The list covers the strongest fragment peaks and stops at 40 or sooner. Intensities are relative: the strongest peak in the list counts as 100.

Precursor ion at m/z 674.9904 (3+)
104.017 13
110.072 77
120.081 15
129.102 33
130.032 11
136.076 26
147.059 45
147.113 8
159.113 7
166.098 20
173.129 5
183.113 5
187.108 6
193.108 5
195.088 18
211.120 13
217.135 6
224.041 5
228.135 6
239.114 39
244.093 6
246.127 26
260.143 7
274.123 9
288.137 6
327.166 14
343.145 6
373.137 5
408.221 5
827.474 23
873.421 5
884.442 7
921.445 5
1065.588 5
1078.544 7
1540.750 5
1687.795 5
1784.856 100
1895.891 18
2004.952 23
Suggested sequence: none found

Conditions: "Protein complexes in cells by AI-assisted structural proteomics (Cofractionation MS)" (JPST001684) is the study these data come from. The sample under study is from Bacillus subtilis subsp. subtilis str. 168. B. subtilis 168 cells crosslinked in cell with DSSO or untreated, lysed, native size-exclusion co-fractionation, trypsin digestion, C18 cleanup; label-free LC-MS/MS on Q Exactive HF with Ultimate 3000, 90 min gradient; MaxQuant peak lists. Conditions of this sample: strain: 168. Digestion of the proteins employed trypsin.